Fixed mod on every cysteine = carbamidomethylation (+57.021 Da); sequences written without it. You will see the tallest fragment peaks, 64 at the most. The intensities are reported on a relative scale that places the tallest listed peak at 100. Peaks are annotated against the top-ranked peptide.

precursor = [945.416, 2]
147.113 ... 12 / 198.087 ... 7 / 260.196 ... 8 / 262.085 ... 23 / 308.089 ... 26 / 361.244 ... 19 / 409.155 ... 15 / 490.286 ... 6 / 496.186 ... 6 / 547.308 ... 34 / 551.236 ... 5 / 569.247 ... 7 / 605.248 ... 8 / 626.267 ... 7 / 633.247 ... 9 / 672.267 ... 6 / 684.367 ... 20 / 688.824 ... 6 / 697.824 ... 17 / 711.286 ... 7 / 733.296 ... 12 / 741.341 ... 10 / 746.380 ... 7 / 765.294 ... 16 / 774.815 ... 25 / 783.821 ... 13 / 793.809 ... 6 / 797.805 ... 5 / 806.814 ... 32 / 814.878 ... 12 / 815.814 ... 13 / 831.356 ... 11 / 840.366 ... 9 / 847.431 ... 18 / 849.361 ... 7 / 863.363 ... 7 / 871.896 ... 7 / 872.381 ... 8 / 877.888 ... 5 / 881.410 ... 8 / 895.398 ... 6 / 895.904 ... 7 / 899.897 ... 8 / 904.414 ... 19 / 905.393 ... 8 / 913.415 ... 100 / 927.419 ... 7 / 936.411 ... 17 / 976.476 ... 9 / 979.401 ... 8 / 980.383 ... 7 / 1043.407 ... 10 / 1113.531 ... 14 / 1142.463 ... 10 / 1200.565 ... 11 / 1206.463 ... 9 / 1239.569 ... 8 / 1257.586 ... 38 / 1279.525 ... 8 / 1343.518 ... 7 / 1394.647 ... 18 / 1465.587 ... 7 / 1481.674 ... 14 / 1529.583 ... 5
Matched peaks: 147.113 y1 +K, 260.196 y2 +I, 361.244 y3 +T, 490.286 y4 +E, 547.308 y5 +G, 684.367 y6 +H, 847.431 y7 +Y, 976.476 y8 +E, 1113.531 y9 +H, 1200.565 y10 +S, 1257.586 y11 +G, 1394.647 y12 +H, 697.824 y12 2+, 1481.674 y13 +S, 741.341 y13 2+, 814.878 y14 2+ +F, 871.896 y15 2+ +N, 262.085 b2 +M[Oxidation]N, 409.155 b3 +F, 496.186 b4 +S, 633.247 b5 +H, 1043.407 b9, 1206.463 b10 +Y, 1343.518 b11 +H, 672.267 b11 2+, 1529.583 b13 +GE, 765.294 b13 2+, 815.814 b14 2+ +T, 1239.569 y11-H2O, 688.824 y12-H2O 2+, 198.087 b2-CH4SO, 569.247 b5-CH4SO, 626.267 b6-CH4SO, 979.401 b9-CH4SO, 1142.463 b10-CH4SO, 1279.525 b11-CH4SO, 1465.587 b13-CH4SO, 806.814 b14-H2O 2+, 863.363 b15-H2O 2+, 605.248 a5, 913.415 prec-CH4SO 2+, 936.411 prec-H2O 2+
Putative peptide: M[Oxidation]NFSHGSHEYHGETIK
ID confidence: secure
Alternatives: none close
Mods: oxidation on M1
Molecular formula: C81H116N24O27S
Calculated mass: 1888.8162 Da
Source protein: Pyruvate kinase PKM isoform X1 (pkma, A0AC58HSQ6)
Location: 98-113
Protein's organism: Danio rerio
Precursor neutral mass: 1888.817 Da
Order not shown by the fragments: none

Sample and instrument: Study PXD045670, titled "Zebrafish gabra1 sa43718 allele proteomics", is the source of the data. The sample was prepared from Danio rerio. Sample details: material: whole brain homogenate. Peptides were generated by digestion with trypsin. Measured on Q Exactive.